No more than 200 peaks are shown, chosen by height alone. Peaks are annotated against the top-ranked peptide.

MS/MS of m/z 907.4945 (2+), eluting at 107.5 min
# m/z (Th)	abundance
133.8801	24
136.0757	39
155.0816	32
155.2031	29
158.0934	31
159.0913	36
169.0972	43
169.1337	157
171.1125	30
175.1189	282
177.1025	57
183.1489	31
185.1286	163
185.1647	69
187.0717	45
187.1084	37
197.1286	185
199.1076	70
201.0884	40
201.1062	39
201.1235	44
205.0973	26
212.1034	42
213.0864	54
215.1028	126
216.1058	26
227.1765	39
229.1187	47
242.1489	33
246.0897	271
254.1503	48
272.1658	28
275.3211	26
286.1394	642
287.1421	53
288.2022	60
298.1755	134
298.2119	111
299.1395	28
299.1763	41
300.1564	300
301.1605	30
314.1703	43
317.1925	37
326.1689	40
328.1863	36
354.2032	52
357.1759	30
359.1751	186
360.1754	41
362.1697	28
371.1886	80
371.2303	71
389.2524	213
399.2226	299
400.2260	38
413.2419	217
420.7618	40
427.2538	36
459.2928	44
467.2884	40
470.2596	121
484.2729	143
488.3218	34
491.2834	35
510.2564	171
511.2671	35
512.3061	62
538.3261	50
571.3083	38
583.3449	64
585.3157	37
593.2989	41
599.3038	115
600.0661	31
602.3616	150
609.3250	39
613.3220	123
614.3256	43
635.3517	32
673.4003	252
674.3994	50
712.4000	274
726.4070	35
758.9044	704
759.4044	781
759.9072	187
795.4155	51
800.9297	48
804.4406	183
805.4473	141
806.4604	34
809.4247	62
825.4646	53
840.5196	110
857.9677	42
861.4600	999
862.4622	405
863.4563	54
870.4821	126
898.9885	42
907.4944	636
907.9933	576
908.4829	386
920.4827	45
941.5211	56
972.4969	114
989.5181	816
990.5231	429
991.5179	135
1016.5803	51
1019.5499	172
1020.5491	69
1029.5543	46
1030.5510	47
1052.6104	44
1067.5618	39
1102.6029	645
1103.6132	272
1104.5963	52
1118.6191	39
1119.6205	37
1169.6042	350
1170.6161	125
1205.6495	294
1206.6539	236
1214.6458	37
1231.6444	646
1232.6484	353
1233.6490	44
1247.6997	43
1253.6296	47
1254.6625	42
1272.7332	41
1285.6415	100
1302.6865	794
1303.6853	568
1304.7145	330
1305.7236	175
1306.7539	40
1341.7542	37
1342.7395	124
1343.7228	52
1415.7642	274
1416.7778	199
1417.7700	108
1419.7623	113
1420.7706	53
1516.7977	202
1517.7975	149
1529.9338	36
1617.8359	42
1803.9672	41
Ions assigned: 175.12 [y1 +R], 288.20 [y2 +L], 389.25 [y3 +T], 488.32 [y4 +V], 602.36 [y5 +N], 673.40 [y6 +A], 804.44 [y7 +M], 861.46 [y8 +G], 989.52 [y9 +Q], 1102.60 [y10 +L], 1231.64 [y11 +E], 1302.69 [y12 +A], 1415.76 [y13 +L], 857.97 [y16²⁺ +DAL], 215.10 [b2 +VD], 286.14 [b3 +A], 399.22 [b4 +L], 512.31 [b5 +L], 583.34 [b6 +A], 825.46 [b8 +EL], 158.09 [y1-NH3], 972.50 [y9-NH3], 1285.64 [y12-NH3], 187.11 [a2], 371.23 [a4], 898.99 [p-NH3²⁺], 907.49 [p²⁺], 185.13 [int(AL)], 187.07 [int(DA)], 201.09 [int(AE)], 201.12 [int(VT)], 227.18 [int(LL)], 242.15 [int(LQ)], 298.21 [int(ALL)], 300.16 [int(DAL)], 314.17 [int(LAE)], 413.24 [int(DALL)], 427.25 [int(LLAE)], 216.11 [b2+i], 287.14 [b3+i], 301.16 [int(DAL)+i], 400.23 [b4+i], 674.40 [y6+i], 805.45 [y7+i], 862.46 [y8+i], 907.99 [p²⁺+i], 990.52 [y9+i], 991.52 [y9+2i], 1103.61 [y10+i], 1232.65 [y11+i], 1233.65 [y11+2i], 1303.69 [y12+i], 1416.78 [y13+i], 1417.77 [y13+2i]
Sequence: VDALLAELQGMANVTLR (firm)
Chemical formula: C78H136N22O25S | Error: -1.3 ppm | Matched intensity: 56% | Bond coverage: 16 of 16 | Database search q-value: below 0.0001 | Protein: Sarcosine oxidase, alpha subunit family (Pden_0515, A1AZD3) | Protein positions: 222-238 | Protein's organism: Paracoccus denitrificans

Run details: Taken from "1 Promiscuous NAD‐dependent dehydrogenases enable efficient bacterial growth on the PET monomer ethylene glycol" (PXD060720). Taxon: Paracoccus denitrificans SD1. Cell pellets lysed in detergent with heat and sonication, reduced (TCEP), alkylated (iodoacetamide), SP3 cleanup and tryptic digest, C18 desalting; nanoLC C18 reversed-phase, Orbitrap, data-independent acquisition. Conditions of this sample: material: cells. Protein digestion was performed with trypsin. Fragmentation was carried out by HCD, with Orbitrap Exploris 480 as the instrument.